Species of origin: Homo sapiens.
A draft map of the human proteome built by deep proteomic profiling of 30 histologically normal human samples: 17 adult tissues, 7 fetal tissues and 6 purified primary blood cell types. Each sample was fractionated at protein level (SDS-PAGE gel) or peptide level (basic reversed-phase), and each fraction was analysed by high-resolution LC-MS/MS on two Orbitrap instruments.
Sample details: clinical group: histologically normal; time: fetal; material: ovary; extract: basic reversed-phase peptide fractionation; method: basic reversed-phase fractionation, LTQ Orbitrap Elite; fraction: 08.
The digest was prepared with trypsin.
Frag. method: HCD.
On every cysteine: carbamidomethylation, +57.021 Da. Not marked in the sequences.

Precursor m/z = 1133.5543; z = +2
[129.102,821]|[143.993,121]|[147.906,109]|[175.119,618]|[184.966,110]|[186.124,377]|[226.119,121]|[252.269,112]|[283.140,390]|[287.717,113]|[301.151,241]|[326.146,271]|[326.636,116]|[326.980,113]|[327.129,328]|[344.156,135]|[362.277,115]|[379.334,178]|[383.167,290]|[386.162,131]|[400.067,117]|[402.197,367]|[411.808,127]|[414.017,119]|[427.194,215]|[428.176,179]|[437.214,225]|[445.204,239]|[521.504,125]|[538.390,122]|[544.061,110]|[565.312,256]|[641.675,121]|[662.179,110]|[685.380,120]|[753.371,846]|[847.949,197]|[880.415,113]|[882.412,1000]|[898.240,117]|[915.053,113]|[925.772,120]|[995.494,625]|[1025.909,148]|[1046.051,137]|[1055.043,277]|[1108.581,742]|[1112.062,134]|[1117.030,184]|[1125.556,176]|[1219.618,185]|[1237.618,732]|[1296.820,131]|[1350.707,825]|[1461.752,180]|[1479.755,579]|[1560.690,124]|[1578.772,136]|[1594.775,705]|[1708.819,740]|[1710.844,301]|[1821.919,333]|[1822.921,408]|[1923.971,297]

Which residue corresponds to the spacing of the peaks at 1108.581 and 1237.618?
The spacing of 129.037 matches glutamate (E), whose residue mass is 129.043.

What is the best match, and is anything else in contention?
{"[Carbamyl]-DGKTLNDELEIIEGMKFDR": "99%"}

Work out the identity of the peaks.
175.119 [y1], 186.124 [int. GK], 326.146 [b3-H2O], 327.129 [b3-NH3], 344.156 [b3], 427.194 [b4-H2O], 428.176 [b4-NH3], 437.214 [y3], 445.204 [b4], 565.312 [y4], 753.371 [y6], 882.412 [y7], 995.494 [y8], 1108.581 [y9], 1219.618 [y10-H2O], 1237.618 [y10], 1350.707 [y11], 1479.755 [y12], 1594.775 [y13], 1708.819 [y14], 1821.919 [y15], 1822.921 [y15 13C]

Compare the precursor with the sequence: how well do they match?
Expected m/z 1133.5546; deviation -0.3 ppm.